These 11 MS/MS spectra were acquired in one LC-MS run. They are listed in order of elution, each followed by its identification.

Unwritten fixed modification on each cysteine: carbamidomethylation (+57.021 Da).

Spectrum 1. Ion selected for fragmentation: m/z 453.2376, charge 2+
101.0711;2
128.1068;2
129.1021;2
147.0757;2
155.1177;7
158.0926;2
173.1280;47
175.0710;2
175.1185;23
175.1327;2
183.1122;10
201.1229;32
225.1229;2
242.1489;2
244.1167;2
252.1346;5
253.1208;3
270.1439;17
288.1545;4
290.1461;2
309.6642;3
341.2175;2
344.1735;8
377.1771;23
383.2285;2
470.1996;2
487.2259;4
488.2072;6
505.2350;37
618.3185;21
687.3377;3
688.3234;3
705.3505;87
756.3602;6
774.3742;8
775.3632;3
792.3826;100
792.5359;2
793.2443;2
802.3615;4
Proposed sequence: ISSLQSDR (0.99)
Explained peaks:
175.1185	y1
290.1461	y2
377.1771	y3
505.2350	y4
253.1208	y4 2+
618.3185	y5
309.6642	y5 2+
705.3505	y6
792.3826	y7
201.1229	b2
288.1545	b3
158.0926	y1-NH3
487.2259	y4-H2O
488.2072	y4-NH3
244.1167	y4-H2O 2+
687.3377	y6-H2O
688.3234	y6-NH3
344.1735	y6-H2O 2+
774.3742	y7-H2O
775.3632	y7-NH3
183.1122	b2-H2O
270.1439	b3-H2O
383.2285	b4-H2O
173.1280	a2
147.0757	int(SS-CO)
175.0710	int(SS)
242.1489	int(LQ)
101.0711	imm. Q

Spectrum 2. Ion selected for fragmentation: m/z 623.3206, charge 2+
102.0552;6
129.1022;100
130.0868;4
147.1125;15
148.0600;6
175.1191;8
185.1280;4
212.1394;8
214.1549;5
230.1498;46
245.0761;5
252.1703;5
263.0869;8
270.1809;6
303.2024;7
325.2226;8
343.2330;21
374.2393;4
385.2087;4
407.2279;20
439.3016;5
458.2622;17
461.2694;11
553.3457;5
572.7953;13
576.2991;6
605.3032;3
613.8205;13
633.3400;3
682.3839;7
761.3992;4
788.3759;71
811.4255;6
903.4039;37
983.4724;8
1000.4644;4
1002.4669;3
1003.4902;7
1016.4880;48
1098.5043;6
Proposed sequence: TKIDPDDSAGVK (0.99)
Explained peaks:
147.1125	y1
303.2024	y3
374.2393	y4
461.2694	y5
576.2991	y6
788.3759	y8
903.4039	y9
1016.4880	y10
572.7953	y11 2+
230.1498	b2
343.2330	b3
458.2622	b4
1000.4644	b10
129.1022	y1-H2O
130.0868	y1-NH3
212.1394	b2-H2O
325.2226	b3-H2O

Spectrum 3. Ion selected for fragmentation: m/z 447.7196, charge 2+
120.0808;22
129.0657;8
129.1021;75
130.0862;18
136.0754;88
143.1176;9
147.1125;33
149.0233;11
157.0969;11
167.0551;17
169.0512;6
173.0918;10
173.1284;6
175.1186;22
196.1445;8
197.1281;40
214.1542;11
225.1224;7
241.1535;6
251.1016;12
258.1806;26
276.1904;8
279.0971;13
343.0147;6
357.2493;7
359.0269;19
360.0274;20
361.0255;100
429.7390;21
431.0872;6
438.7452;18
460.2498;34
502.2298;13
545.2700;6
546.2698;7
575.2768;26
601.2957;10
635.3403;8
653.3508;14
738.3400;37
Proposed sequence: GVYDGLDR (0.98)
Explained peaks:
175.1186	y1
460.2498	y4
575.2768	y5
738.3400	y6
157.0969	b2
129.1021	a2
136.0754	imm. Y

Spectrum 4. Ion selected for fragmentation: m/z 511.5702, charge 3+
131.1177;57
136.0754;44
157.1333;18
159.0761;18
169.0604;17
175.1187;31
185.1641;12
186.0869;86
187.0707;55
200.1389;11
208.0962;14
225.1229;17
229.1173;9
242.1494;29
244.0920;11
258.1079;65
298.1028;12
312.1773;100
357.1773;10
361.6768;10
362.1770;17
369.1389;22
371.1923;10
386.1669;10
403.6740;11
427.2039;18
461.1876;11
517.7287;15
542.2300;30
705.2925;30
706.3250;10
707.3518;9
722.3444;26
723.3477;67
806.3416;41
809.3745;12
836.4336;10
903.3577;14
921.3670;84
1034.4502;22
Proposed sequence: LQDAAIDTYDDHR (0.99)
Explained peaks:
175.1187	y1
312.1773	y2
427.2039	y3
542.2300	y4
705.2925	y5
806.3416	y6
403.6740	y6 2+
921.3670	y7
461.1876	y7 2+
1034.4502	y8
517.7287	y8 2+
242.1494	b2
357.1773	b3
903.3577	y7-H2O
225.1229	b2-NH3
159.0761	int(DA-CO)
187.0707	int(DA)
229.1173	int(ID)
244.0920	int(QD)
258.1079	int(DAA)
371.1923	int(DAAI)
386.1669	int(QDAA)
136.0754	imm. Y

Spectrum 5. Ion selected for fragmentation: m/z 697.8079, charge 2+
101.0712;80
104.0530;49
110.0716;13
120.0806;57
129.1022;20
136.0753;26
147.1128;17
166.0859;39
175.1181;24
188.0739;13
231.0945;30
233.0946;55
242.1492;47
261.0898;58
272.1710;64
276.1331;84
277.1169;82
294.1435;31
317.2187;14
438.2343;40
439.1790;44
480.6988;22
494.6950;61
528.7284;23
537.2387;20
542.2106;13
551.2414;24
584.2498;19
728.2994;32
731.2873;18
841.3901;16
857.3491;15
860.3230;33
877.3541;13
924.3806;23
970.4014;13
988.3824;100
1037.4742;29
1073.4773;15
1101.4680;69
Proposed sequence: MESVHM[Oxidation]EQLQF (0.99)
Explained peaks:
166.0859	y1
294.1435	y2
261.0898	b2
584.2498	b5
731.2873	b6
860.3230	b7
988.3824	b8
494.6950	b8 2+
1101.4680	b9
551.2414	b9 2+
276.1331	y2-H2O
277.1169	y2-NH3
924.3806	b8-CH4SO
1037.4742	b9-CH4SO
233.0946	a2
1073.4773	a9
242.1492	int(QL)
101.0712	imm. Q
104.0530	imm. M
110.0716	imm. H
120.0806	imm. F

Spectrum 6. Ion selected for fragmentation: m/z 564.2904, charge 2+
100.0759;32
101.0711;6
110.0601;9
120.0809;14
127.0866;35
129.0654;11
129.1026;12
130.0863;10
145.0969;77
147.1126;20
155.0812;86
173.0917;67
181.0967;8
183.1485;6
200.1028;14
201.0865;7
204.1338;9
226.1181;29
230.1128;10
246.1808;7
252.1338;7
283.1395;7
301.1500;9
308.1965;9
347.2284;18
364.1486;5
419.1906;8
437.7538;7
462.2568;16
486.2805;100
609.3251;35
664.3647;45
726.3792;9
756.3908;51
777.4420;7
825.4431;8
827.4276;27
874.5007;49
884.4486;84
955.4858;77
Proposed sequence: ATAGAFFDTVK (0.99)
Explained peaks:
147.1126	y1
246.1808	y2
347.2284	y3
462.2568	y4
609.3251	y5
756.3908	y6
827.4276	y7
884.4486	y8
955.4858	y9
173.0917	b2
301.1500	b4
129.1026	y1-H2O
130.0863	y1-NH3
155.0812	b2-H2O
226.1181	b3-H2O
283.1395	b4-H2O
145.0969	a2
101.0711	int(AG-CO)
129.0654	int(AG)
200.1028	int(AGA)
230.1128	int(TAG)
364.1486	int(FDT)
120.0809	imm. F

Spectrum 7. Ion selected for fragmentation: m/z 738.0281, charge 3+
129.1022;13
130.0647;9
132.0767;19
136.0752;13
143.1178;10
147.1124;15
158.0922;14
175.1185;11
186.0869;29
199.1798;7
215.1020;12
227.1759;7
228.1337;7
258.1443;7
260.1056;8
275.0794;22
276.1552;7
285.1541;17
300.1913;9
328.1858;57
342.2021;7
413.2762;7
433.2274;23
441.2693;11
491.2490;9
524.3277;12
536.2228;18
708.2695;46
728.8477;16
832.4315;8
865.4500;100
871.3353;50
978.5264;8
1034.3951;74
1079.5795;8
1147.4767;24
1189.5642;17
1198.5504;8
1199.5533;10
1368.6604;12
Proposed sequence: NCNATIAVDSSTIPEDHIVR (0.90)
Explained peaks:
175.1185	y1
524.3277	y4
865.4500	y7
433.2274	y7 2+
978.5264	y8
1079.5795	y9
1368.6604	y12
275.0794	b2
158.0922	y1-NH3

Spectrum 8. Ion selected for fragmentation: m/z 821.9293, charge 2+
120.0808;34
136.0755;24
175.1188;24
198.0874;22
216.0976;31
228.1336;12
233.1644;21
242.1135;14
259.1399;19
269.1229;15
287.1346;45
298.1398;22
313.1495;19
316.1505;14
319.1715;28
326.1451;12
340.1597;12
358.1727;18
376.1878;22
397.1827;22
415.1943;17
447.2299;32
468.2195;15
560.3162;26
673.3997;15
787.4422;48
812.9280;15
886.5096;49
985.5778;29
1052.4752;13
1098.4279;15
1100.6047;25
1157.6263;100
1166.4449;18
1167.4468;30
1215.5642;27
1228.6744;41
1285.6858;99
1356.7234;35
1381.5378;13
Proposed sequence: ASGAAGAGDVVNLIQGSR (0.99)
Explained peaks:
175.1188	y1
319.1715	y3
447.2299	y4
560.3162	y5
673.3997	y6
787.4422	y7
886.5096	y8
985.5778	y9
1100.6047	y10
1157.6263	y11
1228.6744	y12
1285.6858	y13
1356.7234	y14
216.0976	b3
287.1346	b4
358.1727	b5
415.1943	b6
198.0874	b3-H2O
269.1229	b4-H2O
340.1597	b5-H2O
397.1827	b6-H2O
468.2195	b7-H2O
259.1399	a4
812.9280	prec-H2O 2+
228.1336	int(NL)

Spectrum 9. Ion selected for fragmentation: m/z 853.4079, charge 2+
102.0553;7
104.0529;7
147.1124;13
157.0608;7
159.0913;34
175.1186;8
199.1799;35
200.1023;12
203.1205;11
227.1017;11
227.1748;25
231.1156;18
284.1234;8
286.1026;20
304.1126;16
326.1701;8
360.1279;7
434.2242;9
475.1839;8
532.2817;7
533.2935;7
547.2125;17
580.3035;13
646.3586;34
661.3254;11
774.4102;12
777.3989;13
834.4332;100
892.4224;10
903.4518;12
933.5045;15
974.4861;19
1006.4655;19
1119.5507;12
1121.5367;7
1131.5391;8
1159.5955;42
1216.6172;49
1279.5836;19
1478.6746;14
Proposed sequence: SSEWGPEVPGFVASEK (0.99)
Explained peaks:
147.1124	y1
434.2242	y4
533.2935	y5
834.4332	y8
933.5045	y9
1159.5955	y11
580.3035	y11 2+
1216.6172	y12
304.1126	b3
547.2125	b5
157.0608	b2-H2O
286.1026	b3-H2O
227.1017	int(PE)
284.1234	int(GPE)
326.1701	int(PEV)
102.0553	imm. E
159.0913	imm. W
Likely also present: IIAQCLNDMPTGMIK, 2+, precursor 852.93. Ions: b2 227.1748, y6 646.3586, y7 777.3989, y8 892.4224, y9 1006.4655, y10 1119.5507, y11 1279.5836, y13 1478.6746

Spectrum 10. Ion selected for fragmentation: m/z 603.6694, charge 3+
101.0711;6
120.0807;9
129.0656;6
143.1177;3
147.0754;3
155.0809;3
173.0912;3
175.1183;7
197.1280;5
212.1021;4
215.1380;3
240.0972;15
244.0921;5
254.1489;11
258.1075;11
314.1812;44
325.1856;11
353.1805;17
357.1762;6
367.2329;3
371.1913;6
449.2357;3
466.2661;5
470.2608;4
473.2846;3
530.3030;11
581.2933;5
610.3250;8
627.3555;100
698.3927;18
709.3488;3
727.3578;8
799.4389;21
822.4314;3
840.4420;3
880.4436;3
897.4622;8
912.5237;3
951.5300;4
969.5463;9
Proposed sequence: EQILDQLGLTAPGGLQR (0.99)
Explained peaks:
175.1183	y1
473.2846	y4
530.3030	y5
627.3555	y6
314.1812	y6 2+
698.3927	y7
799.4389	y8
912.5237	y9
969.5463	y10
258.1075	b2
371.1913	b3
727.3578	b6
840.4420	b7
897.4622	b8
610.3250	y6-NH3
951.5300	y10-H2O
240.0972	b2-H2O
353.1805	b3-H2O
466.2661	b4-H2O
581.2933	b5-H2O
709.3488	b6-H2O
822.4314	b7-H2O
880.4436	b8-NH3
155.0809	int(PG)
173.0912	int(TA)
197.1280	int(LT-H2O)
212.1021	int(PGG)
215.1380	int(LT)
244.0921	int(DQ)
325.1856	int(PGGL)
357.1762	int(LDQ)
470.2608	int(QILD)
101.0711	imm. Q

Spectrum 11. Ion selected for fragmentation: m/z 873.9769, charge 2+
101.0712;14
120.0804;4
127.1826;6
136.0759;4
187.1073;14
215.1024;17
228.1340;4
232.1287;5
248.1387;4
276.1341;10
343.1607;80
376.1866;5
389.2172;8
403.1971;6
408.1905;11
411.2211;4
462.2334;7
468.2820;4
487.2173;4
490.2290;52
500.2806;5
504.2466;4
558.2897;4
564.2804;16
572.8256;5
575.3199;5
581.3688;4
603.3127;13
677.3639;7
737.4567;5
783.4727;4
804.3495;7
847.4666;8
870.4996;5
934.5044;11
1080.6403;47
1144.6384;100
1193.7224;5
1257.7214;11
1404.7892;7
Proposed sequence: DVQFLPISGLLGVNM[Oxidation]K (0.99)
Explained peaks:
408.1905	y3
564.2804	y5
677.3639	y6
847.4666	y8
934.5044	y9
1144.6384	y11
572.8256	y11 2+
1257.7214	y12
1404.7892	y13
215.1024	b2
343.1607	b3
490.2290	b4
603.3127	b5
500.2806	y5-CH4SO
783.4727	y8-CH4SO
870.4996	y9-CH4SO
1080.6403	y11-CH4SO
1193.7224	y12-CH4SO
187.1073	a2
462.2334	a4
575.3199	a5
228.1340	int(VQ)
248.1387	int(QF-CO)
276.1341	int(QF)
389.2172	int(QFL)
468.2820	int(PISGL)
581.3688	int(PISGLL)
101.0712	imm. Q
120.0804	imm. F

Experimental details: Sample from Marchantia polymorpha. The sample: run type: fraction series; material: thallus with rhizoids; pooled conditions: Tak-1, Tak-2, Mpfer-1, Mpmri-1; extract: strong cation exchange fractionation; fraction: SCX fraction 5. Digestion was done with trypsin. Instrument = Q Exactive Plus; fragmentation = HCD.